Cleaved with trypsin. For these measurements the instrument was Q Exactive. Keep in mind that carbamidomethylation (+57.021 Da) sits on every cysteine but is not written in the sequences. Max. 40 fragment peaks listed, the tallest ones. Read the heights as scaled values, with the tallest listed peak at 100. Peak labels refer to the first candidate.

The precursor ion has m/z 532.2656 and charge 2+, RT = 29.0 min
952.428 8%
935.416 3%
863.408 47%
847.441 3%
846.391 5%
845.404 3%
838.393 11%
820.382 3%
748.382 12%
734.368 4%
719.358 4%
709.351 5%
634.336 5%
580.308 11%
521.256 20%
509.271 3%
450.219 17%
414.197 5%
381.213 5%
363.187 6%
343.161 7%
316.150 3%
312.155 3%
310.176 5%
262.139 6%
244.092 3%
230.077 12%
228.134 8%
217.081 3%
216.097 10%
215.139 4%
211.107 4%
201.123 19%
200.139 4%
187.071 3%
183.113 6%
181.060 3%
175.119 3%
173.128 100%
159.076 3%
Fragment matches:
int(AS): 159.076
a2: 173.128
b2-H2O: 183.113
int(NL-CO): 200.139
b2: 201.123
int(TD): 217.081
int(NL): 228.134
int(DN): 230.077
y2: 262.139
b3: 316.150
int(DNL): 343.161
y3: 363.187
int(DNLA): 414.197
y4: 450.219
y5: 521.256
y6: 634.336
y7: 748.382
y8-H2O: 845.404
y8: 863.408
Interpretation: TVDNLASTDK (secure)
Error: -2.5 ppm | Bonds covered: 7 of 9 | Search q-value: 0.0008 | Observed mass: 1062.517 Da